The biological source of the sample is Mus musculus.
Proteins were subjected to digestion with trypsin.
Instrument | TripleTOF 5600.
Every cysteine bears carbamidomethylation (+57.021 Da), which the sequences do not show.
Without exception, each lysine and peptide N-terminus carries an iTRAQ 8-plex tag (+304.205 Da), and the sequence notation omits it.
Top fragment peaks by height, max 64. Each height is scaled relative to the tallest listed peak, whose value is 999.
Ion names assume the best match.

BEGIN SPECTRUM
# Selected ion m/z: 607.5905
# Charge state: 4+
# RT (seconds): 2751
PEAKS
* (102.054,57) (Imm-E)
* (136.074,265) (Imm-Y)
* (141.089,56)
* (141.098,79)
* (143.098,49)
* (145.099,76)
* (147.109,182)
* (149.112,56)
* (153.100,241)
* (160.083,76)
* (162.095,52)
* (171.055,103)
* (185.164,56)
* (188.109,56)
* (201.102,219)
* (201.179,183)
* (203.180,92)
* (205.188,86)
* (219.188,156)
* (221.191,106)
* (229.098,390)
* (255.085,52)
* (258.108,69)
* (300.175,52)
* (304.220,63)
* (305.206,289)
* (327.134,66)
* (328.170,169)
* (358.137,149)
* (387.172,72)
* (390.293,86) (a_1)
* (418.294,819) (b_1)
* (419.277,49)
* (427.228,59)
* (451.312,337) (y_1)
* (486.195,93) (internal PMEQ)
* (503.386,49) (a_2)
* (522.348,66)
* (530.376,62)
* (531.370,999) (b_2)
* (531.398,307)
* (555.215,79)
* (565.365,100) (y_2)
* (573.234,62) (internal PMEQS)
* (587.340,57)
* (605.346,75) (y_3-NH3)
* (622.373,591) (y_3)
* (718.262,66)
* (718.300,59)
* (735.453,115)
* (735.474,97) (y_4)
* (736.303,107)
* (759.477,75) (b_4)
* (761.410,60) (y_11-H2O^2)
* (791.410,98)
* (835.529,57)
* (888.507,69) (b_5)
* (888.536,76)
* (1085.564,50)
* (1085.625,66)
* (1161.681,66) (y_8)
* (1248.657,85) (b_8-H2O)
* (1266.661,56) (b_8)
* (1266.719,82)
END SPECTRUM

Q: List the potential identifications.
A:
1. IIPMEQSYPMVVLGNK, 99%